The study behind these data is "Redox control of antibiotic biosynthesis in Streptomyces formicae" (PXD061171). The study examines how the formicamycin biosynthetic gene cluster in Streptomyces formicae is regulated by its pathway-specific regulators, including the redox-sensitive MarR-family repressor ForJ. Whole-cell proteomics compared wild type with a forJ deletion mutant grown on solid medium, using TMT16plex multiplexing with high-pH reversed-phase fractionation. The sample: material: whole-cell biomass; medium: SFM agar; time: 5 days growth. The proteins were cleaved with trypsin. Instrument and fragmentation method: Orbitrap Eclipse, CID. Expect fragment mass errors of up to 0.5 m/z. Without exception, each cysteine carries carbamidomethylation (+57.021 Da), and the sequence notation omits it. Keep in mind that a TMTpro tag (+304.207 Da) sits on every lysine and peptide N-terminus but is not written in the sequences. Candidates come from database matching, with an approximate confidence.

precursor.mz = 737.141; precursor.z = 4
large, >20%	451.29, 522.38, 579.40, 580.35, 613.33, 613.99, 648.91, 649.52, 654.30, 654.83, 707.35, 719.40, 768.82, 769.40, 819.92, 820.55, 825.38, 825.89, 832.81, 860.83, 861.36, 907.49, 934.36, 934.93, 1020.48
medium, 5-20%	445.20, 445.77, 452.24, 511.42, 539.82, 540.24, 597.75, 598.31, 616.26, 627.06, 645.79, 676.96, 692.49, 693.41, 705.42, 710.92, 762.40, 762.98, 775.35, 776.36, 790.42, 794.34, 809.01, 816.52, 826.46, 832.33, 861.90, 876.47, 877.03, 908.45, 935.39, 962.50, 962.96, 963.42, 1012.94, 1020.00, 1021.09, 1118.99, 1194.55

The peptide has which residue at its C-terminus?
K, that is, lysine.

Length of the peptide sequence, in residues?
23 residues long.

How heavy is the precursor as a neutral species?
Multiplying (m/z − 1.00728) by 4 gives a neutral mass of 2944.535 Da.

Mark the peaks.
m/z 451.29: y1+
m/z 452.24: y1+ iso1
m/z 522.38: y2+
m/z 539.82: y8++
m/z 579.40: y3+
m/z 580.35: y3+ iso1
m/z 613.33: y9++
m/z 648.91: y10++
m/z 692.49: y4+
m/z 705.42: y11++
m/z 707.35: b3+
m/z 762.40: y13++
m/z 768.82: b12++
m/z 776.36: b4-H2O+
m/z 794.34: b4+
m/z 816.52: b13-H2O++
m/z 819.92: y14++
m/z 825.89: b13++
m/z 861.36: b14++
m/z 876.47: y15++
m/z 907.49: b5+
m/z 908.45: b5+ iso1
m/z 934.93: b15++
m/z 962.50: y17++
m/z 1020.00: y18++
m/z 1194.55: b8+

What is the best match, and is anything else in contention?
SWESIDGDLDGGLAFGVTELGAK 0.99

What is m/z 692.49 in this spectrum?
m/z 692.49 is assigned as y4+, that is, the last 4 residues (LGAK), charge 1+.

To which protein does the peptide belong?
LPXTG cell wall anchor domain-containing protein (KY5_4870c, A0A291QE93), residues 195 to 217.

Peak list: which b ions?
b3, b4, b5, b8, b12, b13, b14 and b15.